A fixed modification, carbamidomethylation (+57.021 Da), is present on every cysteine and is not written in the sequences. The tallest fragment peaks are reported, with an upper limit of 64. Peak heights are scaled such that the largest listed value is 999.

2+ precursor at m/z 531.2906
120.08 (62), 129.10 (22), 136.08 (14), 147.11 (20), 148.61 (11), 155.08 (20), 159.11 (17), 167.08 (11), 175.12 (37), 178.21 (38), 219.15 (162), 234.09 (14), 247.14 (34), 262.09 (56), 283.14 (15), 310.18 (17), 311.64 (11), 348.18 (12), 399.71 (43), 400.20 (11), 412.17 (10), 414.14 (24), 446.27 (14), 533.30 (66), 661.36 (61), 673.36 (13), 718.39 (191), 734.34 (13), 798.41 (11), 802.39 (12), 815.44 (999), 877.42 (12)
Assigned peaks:
- 815.44: y8
- 718.39: y7
- 219.15: a2
- 533.30: y5
- 120.08: F immonium
- 661.36: y6
- 399.71: y8-NH3++
- 175.12: y1
- 247.14: b2
- 155.08: int(PG)
- 283.14: int(PGQ)
- 446.27: y4
- 798.41: y8-NH3
Candidate sequences:
* FVPGQSSALR, probability 99%
Mods: none
Molecular formula: C47H76N14O14
Intensity explained: 84%
Cleavages seen: 6 of 9
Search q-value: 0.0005
Protein: Uncharacterized protein LOC113501747 (LOC113501747, A0A7E5WDM5)
Protein positions: 6-15
Taxon: Trichoplusia ni
Observed mass: 1060.567 Da

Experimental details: Species in the dataset: Spodoptera frugiperda and Trichoplusia ni. The sample: strain: High Five; material: cells; extract: tryptic peptides, high pH reversed-phase prefractionated; method: MaxQuant Andromeda peak list, HCD FTMS. Proteins were digested with trypsin. Fragments with a clear isotope pattern were recalculated as singly charged ions.